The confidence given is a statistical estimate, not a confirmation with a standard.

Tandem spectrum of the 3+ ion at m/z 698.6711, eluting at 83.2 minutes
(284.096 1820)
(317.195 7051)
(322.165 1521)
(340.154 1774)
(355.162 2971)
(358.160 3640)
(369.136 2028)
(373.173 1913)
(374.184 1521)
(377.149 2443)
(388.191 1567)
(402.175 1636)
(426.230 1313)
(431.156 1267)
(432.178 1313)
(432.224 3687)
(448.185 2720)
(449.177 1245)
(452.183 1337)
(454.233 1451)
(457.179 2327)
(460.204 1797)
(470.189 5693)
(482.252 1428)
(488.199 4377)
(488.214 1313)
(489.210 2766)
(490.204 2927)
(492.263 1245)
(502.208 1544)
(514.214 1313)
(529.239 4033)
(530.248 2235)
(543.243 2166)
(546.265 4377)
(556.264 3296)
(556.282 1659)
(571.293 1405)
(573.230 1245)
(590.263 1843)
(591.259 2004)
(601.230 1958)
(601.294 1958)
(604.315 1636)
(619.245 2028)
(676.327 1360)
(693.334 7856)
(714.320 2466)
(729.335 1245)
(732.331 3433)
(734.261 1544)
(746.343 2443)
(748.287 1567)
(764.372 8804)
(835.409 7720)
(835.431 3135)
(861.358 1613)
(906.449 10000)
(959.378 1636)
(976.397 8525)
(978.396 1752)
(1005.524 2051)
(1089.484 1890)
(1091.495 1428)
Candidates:
- DDKEMLEDLVAAAFNDAAR | firm
Modified residues: none
Calculated monoisotopic mass: 2092.9735 Da
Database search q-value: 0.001
Cleavage: one end was not made by the enzyme
Peaks accounted for: y3+ +AAR 317.20; y4+ +D 432.22; y5+ +N 546.27; y6+ +F 693.33; y7+ +A 764.37; y8+ +A 835.41; y9+ +A 906.45; y10+ +V 1005.52; b4+ 488.20; b5+ +M 619.25; b6+ +L 732.33; b8+ +ED 976.40; b9+ +L 1089.48; y5-NH3+ 529.24; b4-H2O+ 470.19; b5-H2O+ 601.23; b6-H2O+ 714.32; b8-NH3+ 959.38; a4+ 460.20; int. LED-H2O 340.15; int. DKE-H2O 355.16; int. LED 358.16; int. DKE 373.17; int. FND 377.15; int. AFND 448.19

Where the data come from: The enzyme used for digestion was trypsin.